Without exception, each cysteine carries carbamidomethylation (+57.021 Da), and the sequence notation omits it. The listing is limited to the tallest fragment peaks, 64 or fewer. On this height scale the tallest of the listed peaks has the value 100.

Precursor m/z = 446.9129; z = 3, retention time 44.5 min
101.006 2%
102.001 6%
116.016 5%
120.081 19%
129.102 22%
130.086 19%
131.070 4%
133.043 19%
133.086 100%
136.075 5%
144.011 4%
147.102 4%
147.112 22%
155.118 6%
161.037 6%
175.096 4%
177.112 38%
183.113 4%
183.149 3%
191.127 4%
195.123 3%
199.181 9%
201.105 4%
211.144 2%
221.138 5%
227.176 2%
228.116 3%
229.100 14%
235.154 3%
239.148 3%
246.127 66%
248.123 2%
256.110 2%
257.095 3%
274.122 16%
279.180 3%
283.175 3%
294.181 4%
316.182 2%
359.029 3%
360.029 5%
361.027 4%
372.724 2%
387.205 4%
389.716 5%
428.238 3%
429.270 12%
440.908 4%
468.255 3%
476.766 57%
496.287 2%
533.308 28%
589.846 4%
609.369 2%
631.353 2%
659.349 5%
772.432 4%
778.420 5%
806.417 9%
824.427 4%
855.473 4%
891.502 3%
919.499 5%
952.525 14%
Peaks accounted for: {"147.11": "y1 +K", "294.18": "y2 +F", "855.47": "y6", "428.24": "y6^2+", "952.53": "y7 +P", "476.77": "y7^2+", "533.31": "y8^2+ +L", "589.85": "y9^2+ +L", "274.12": "b2 +CL", "387.21": "b3 +L", "129.10": "y1-H2O", "130.09": "y1-NH3", "468.26": "y7-NH3^2+", "256.11": "b2-H2O", "133.04": "a1", "246.13": "a2", "440.91": "p-H2O^3+", "183.15": "int. LP-CO", "199.18": "int. LL-CO", "211.14": "int. LP", "227.18": "int. LL", "496.29": "int. PLRE", "659.35": "int. PLREY", "806.42": "int. PLREYF", "120.08": "imm F", "136.08": "imm Y"}
Top hit: CLLPLREYFK 99%
Formula: C63H99N15O15S
Calculated monoisotopic mass: 1337.7166 Da
Precursor mass error: +0.2 ppm
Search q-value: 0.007
Peptide ends: one end was not made by the enzyme

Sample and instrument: Material from Mus musculus was analysed. Recorded for this sample: strain: embryonic stem cells; material: FLAG immunoprecipitate, gel band near 50 kDa; extract: anti-FLAG immunoprecipitation, in-gel trypsin/LysC digest. Enzymatic digestion was performed using trypsin. Run on Q Exactive.